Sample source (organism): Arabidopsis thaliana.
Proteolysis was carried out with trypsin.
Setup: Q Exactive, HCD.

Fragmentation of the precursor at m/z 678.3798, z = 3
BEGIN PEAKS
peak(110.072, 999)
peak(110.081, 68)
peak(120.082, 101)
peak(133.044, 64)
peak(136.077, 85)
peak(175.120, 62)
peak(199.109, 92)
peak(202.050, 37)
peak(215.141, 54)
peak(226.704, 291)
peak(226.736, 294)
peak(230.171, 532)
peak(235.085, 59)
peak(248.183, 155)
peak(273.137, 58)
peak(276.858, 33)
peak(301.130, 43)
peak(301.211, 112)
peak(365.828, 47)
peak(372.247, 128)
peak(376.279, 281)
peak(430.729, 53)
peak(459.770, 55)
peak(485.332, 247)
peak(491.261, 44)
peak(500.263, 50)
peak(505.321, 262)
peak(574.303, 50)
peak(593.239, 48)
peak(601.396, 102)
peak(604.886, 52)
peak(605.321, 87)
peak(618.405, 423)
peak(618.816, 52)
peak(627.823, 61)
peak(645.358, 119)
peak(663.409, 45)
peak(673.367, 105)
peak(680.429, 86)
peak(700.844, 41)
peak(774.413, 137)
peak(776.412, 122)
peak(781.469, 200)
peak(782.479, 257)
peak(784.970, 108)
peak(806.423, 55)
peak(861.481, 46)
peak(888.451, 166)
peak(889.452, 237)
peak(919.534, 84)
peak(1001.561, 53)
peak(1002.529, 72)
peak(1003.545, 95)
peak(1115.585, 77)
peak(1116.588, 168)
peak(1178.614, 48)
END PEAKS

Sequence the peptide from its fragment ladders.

Precursor at m/z 678.3798 and 3+, hence neutral mass 2032.118 Da.

Here is the y series, read from the C-terminus and starting from water plus a proton (19.018):
y1 376.279: +357.261 = K(+229.16)
y2 505.321: +129.042 = E
y3 618.405: +113.084 = L/I
y4 781.469: +163.064 = Y
Taking the last y ion from MH+ leaves 1251.66 = residues not identified by this step

For the b series, read from the N-terminus and start from a proton (1.007):
b1 301.211: +300.204 = A with the terminal +229.16
b2 372.247: +71.036 = A
b3 485.332: +113.085 = L/I
b4 645.358: +160.026 = C(+57.02)
b5 774.413: +129.055 = E
b6 888.451: +114.038 = N
b8 1115.585: +227.134 = a gap that may be A + R, or L/I + N, or Q + V (this step gives no order)

Across the two ladders, b 1115.585 to the complement of y 781.469: 137.08 = H

From these steps alone: [+229.1629]-AALC[+57.0215]EN{227.134}HYLEK[+229.1629]. Any L could be I.

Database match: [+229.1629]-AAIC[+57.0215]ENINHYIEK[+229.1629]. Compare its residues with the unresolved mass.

Gap 227.134 -> IN (227.127)
Peptide mass: 2032.082 Da (calculated).

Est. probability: 99%
Labelled peaks:
376.28  y_1 +K[+229.1629]
505.32  y_2 +E
618.41  y_3 +I
781.47  y_4 +Y
459.77  y_5²⁺ +H
301.21  b_1 +[+229.1629]-A
372.25  b_2 +A
485.33  b_3 +I
645.36  b_4 +C[+57.0215]
774.41  b_5 +E
888.45  b_6 +N
1115.59  b_8 +IN
273.14  int HY-CO
301.13  int HY
110.07  Imm-H
133.04  Imm-C(cam)
136.08  Imm-Y
230.17  intact tag